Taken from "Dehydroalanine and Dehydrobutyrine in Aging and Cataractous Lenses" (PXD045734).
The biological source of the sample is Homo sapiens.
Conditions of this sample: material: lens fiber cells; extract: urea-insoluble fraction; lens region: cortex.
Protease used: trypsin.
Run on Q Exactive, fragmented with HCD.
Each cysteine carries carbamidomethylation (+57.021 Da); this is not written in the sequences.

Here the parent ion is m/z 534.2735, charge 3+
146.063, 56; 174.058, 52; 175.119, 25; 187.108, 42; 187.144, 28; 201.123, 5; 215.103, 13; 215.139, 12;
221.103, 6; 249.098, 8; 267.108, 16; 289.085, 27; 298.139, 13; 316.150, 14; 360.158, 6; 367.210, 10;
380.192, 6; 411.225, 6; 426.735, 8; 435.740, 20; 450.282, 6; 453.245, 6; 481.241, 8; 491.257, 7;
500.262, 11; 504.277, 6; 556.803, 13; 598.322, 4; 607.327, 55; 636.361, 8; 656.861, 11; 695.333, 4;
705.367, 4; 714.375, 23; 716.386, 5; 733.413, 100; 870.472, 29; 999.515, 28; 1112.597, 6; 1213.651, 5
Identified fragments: none
Suggested sequence: unidentified
Precursor neutral mass: 1599.799 Da